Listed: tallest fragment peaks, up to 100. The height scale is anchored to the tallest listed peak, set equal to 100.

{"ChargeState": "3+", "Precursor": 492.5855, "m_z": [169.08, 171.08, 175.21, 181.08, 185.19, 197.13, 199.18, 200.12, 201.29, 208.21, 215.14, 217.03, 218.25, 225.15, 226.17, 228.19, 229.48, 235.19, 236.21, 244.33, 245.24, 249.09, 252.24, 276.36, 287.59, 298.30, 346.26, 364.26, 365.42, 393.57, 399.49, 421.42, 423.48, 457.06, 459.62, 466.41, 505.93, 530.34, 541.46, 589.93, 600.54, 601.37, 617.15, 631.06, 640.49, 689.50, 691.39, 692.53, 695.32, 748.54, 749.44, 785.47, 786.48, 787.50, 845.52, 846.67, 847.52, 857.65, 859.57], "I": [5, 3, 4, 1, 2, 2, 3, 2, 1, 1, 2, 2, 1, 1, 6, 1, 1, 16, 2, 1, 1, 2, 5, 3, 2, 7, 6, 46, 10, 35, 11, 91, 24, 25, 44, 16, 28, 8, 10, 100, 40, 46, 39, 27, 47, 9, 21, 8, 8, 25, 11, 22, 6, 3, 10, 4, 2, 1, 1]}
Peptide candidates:
1) VPTPAPQPASMSHR (near certain)
Modified residues: none
Molecular formula: C63H102N20O19S
Theoretical neutral mass: 1474.7351 Da
Bonds covered: 11 of 13
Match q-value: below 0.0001
Protein match: Stabilizer of axonemal microtubules 4 (Saxo4, Q148A4)
Position in protein: 279-292
Species: Mus musculus
Labelled peaks: {"a2+": 169.08, "y1+": 175.21, "b2+": 197.13, "b3+": 298.30, "b7++": 346.26, "y7++": 393.57, "y3+": 399.49, "y8++": 457.06, "y13+++": 459.62, "b5+": 466.41, "y9++": 505.93, "y4+": 530.34, "y10++": 541.46, "y11++": 589.93, "y5+": 617.15, "y12++": 640.49, "b7+": 691.39, "b7+ M+1": 692.53, "y7+": 785.47, "y7+ M+1": 786.48, "b9+": 859.57}

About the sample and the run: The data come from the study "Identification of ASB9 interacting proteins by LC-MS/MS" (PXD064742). Material from Mus musculus was analysed. Sample conditions: material: testis lysate; treatment: immunoprecipitation with anti-ASB9 antibody; extract: ASB9 immunoprecipitate, in-gel digest. The peptides result from digestion with trypsin. Spectra were acquired on LTQ Orbitrap Velos. Fragments were measured at unit resolution, so match them within 0.5 m/z.